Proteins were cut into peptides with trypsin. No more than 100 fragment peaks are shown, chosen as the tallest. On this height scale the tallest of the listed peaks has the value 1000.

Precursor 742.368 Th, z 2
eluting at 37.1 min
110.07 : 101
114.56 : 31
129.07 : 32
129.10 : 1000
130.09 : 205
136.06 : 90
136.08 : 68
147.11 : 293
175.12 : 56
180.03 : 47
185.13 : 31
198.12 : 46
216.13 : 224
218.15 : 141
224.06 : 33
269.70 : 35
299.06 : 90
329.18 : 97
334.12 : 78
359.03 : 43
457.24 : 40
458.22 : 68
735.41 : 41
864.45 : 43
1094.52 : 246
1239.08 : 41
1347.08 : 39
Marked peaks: 147.11 = y1; 218.15 = y2; 864.45 = y7; 129.10 = y1-H2O; 130.09 = y1-NH3; 329.18 = y3-H2O; 457.24 = y4-H2O; 458.22 = y4-NH3
Peptide call: SSSKTEEFLQEAK
Conf.: fairly high
PTMs: none
Theoretical neutral mass: 1482.7202 Da
Share of listed intensity explained: 58%
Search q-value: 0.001
Neutral mass: 1482.721 Da
Residues whose order the peaks leave open: S1-E6, E7-E11